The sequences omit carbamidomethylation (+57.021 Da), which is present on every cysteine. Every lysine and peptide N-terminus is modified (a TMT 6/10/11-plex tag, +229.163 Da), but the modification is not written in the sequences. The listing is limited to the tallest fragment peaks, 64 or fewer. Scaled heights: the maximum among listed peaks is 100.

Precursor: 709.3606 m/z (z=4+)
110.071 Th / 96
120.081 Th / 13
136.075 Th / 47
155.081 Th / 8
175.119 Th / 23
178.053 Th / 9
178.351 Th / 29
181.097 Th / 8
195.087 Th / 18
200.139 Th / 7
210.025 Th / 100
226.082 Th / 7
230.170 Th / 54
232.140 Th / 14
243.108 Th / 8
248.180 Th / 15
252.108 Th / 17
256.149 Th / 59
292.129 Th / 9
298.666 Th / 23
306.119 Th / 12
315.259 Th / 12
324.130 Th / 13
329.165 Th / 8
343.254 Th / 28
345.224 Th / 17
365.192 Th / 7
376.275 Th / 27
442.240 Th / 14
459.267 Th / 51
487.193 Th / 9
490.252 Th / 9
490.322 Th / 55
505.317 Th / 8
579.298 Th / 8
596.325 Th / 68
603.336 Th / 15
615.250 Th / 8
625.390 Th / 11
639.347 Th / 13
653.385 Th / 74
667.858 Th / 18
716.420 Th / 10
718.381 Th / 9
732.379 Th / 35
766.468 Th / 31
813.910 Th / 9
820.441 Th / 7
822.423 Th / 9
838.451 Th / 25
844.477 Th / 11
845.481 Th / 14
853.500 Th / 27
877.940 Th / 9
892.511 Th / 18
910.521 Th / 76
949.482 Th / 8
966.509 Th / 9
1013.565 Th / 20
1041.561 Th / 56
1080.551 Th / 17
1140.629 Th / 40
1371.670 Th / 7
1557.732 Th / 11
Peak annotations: 175.119 -> y1, 232.140 -> y2, 345.224 -> y3, 459.267 -> y4, 596.325 -> y5, 298.666 -> y5 2+, 838.451 -> y7, 966.509 -> y8, 1080.551 -> y9, 1371.670 -> y11, 1557.732 -> y13, 343.254 -> b1, 490.322 -> b2, 653.385 -> b3, 766.468 -> b4, 853.500 -> b5, 910.521 -> b6, 1041.561 -> b7, 1140.629 -> b8, 639.347 -> b9 2+, 667.858 -> b10 2+, 732.379 -> b11 2+, 813.910 -> b12 2+, 877.940 -> b13 2+, 442.240 -> y4-NH3, 579.298 -> y5-NH3, 820.441 -> y7-H2O, 949.482 -> y8-NH3, 892.511 -> b6-H2O, 315.259 -> a1, 625.390 -> a3, 1013.565 -> a7, 195.087 -> int(HG), 243.108 -> int(QN), 252.108 -> int(HN), 292.129 -> int(YQ), 306.119 -> int(HGE-H2O), 324.130 -> int(HGE), 365.192 -> int(IHN), 487.193 -> int(HGEY), 110.071 -> imm(H), 120.081 -> imm(F), 136.075 -> imm(Y), 230.170 -> intact tag
Candidate: LFYLSGMVHGEYQNQEIHNLGR (prob. 0.99)
Modified residues: only the fixed ones; Chemical formula: C124[13C]4H193N34[15N]O36S; Monoisotopic mass: 2833.4173 Da; Precursor error: -1.4 ppm; Explained intensity: 75%; Bond coverage: 20 of 21; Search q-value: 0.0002; Precursor neutral mass: 2833.413 Da; Stretches of unproven order: E16-I17

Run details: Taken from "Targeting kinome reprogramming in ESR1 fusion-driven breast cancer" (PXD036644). The study's record names Homo sapiens and Mus musculus. Sample conditions: material: patient-derived xenograft tumor; clinical group: ER-positive breast cancer; fraction: 04. The protease here was trypsin. Which instrument and fragmentation? LTQ Orbitrap and HCD.